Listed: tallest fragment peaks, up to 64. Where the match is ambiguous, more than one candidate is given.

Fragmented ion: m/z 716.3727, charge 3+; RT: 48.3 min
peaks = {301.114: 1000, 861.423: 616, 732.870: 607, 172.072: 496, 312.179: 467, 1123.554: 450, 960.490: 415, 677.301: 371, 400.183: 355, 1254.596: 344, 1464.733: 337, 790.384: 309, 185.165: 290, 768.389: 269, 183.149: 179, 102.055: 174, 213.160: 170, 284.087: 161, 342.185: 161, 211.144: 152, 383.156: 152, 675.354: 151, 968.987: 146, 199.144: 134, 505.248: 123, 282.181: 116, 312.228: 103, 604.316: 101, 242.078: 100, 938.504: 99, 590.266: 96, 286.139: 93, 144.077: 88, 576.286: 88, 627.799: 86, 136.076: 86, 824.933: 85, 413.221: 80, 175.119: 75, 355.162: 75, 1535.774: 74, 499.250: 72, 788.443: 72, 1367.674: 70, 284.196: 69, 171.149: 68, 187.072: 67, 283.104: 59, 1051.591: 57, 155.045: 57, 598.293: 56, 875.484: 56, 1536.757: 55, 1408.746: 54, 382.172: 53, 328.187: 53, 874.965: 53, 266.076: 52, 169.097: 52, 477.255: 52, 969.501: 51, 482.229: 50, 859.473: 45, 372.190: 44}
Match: NGEVVIAPIMYVALSYDHR (high, 99%)
Mods: none
Chemical formula: C97H151N25O28S
Monoisotopic mass: 2146.0881 Da
Bond coverage: 16 of 18
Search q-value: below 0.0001
Measured neutral mass: 2146.096 Da
Order not shown by the fragments: N1-G2, Y16-D17
Ions assigned: 301.114 -> b3 | 861.423 -> y7 | 732.870 -> y12++ | 172.072 -> b2 | 312.179 -> y2 | 1123.554 -> y9 | 960.490 -> y8 | 677.301 -> y5 | 400.183 -> b4 | 1254.596 -> y10 | 1464.733 -> y12 | 790.384 -> y6 | 185.165 -> int. VI-CO | 768.389 -> y13++ | 183.149 -> int. PI-CO | 102.055 -> immonium E | 213.160 -> int. VI | 284.087 -> b3-NH3 | 342.185 -> int. PIM | 211.144 -> int. PI | 383.156 -> b4-NH3 | 675.354 -> int. PIMYVA | 199.144 -> int. VV | 505.248 -> int. PIMY | 282.181 -> int. IAP | 312.228 -> int. VVI | 604.316 -> int. PIMYV | 590.266 -> y4 | 286.139 -> int. GEV | 144.077 -> a2 | 627.799 -> y10++ | 136.076 -> immonium Y | 824.933 -> y14++ | 413.221 -> int. APIM | 175.119 -> y1 | 1535.774 -> y13 | 499.250 -> b5 | 1367.674 -> y11 | 284.196 -> int. VIA | 171.149 -> int. VV-CO | 187.072 -> int. GE | 283.104 -> b3-H2O | 155.045 -> b2-NH3 | 382.172 -> b4-H2O | 328.187 -> int. EVV | 169.097 -> int. AP | 482.229 -> b5-NH3 | 372.190 -> a4

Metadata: Species in the dataset: Cellulophaga lytica and Pseudosulfitobacter pseudonitzschiae. The sample: material: cells from agar colonies; medium: RMAR agar (1.2% agar). Peptides were produced with trypsin as the protease. MS2 spectra: HCD, acquired on Orbitrap Exploris 480.